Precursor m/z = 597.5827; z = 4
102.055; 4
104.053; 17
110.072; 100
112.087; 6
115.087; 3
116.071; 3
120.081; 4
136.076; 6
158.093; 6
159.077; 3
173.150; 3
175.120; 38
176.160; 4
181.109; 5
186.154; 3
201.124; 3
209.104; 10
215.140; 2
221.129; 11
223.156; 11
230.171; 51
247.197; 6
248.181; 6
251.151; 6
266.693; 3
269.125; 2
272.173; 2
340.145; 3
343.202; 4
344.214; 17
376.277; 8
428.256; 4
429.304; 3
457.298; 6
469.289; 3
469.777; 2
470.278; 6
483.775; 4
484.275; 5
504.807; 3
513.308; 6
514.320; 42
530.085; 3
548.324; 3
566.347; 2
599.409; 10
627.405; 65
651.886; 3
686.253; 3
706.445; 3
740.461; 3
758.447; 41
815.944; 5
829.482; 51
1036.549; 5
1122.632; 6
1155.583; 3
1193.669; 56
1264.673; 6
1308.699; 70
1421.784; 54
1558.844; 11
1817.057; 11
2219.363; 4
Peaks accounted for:
m/z 175.120: y(1) +R
m/z 1122.632: y(8)
m/z 1193.669: y(9) +A
m/z 1308.699: y(10) +D
m/z 1421.784: y(11) +I
m/z 1558.844: y(12) +H
m/z 344.214: b(1) +[TMT6plex]-N
m/z 457.298: b(2) +I
m/z 514.320: b(3) +G
m/z 627.405: b(4) +I
m/z 758.447: b(5) +M
m/z 829.482: b(6) +A
m/z 483.775: b(7)++ +H
m/z 158.093: y(1)-NH3
m/z 429.304: a(2)
m/z 599.409: a(4)
m/z 181.109: internal-AH-CO
m/z 209.104: internal-AH
m/z 223.156: internal-HI-CO
m/z 251.151: internal-HI
m/z 340.145: internal-MAH
m/z 102.055: immonium E
m/z 104.053: immonium M
m/z 110.072: immonium H
m/z 112.087: immonium R-NH3
m/z 230.171: intact tag
Top candidate: [TMT6plex]-NIGIMAHIDAGK[TMT6plex]TTTTER
Confidence: confident
Molecular formula: C96[13C]8H177N27[15N]2O32S | Matched intensity: 81% | Bond coverage: 11 of 17 | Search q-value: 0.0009 | Protein's organism: Homo sapiens | Measured neutral mass: 2386.302 Da | Residues whose order the peaks leave open: G11-E17

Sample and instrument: Source species: Homo sapiens. The protease used was trypsin. Data acquired on Q Exactive HF-X. Processing: isotope clusters collapsed and converted to charge 1; other peaks left as measured.